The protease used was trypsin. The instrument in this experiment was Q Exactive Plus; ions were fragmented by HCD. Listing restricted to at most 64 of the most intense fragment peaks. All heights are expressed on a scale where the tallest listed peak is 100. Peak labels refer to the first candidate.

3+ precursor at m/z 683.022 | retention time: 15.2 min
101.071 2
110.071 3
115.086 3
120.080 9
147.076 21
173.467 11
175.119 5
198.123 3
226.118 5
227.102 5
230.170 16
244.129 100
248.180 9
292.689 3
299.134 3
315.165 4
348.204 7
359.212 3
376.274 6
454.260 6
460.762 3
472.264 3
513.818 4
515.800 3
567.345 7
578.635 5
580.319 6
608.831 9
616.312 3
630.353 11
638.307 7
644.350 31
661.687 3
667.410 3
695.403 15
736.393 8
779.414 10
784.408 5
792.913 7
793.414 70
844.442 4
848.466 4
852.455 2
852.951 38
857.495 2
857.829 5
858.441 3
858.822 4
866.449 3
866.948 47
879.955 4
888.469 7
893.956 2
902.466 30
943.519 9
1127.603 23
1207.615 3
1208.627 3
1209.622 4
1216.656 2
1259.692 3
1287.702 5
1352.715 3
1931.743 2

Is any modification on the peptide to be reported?
Affirmative: a TMT 6/10/11-plex tag on the N-terminus and a TMT 6/10/11-plex tag on K6.

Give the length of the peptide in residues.
The peptide has 16 residues.

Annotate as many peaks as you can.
[(147.076, "y1 +Q"), (244.129, "y2 +P"), (315.165, "y3 +A"), (359.212, "b1 +[+229.1629]-E"), (616.312, "b4 +AGE"), (515.800, "b6^2 +GK[+229.1629]"), (580.319, "b7^2 +E"), (1216.656, "b8 +G"), (608.831, "b8^2"), (1287.702, "b9 +A"), (644.350, "b9^2"), (736.393, "b11^2 +PS"), (793.414, "b12^2 +N"), (866.948, "b13^2 +F"), (902.466, "b14^2 +A"), (226.118, "y2-H2O"), (227.102, "y2-NH3"), (784.408, "b12-H2O^2"), (858.441, "b13-NH3^2"), (893.956, "b14-NH3^2"), (1259.692, "a9"), (299.134, "internal-PSN"), (101.071, "Imm-Q"), (120.080, "Imm-F"), (230.170, "tag ion")]

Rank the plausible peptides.
[+229.1629]-EAGEGK[+229.1629]EGAPSNFAPQ
Estimated probability: 0.99

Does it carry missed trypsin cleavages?
Missed cleavages: 1; C-terminal to K6.

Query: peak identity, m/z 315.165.
At m/z 315.165: y3, corresponding to the last 3 residues (APQ), charge 1+.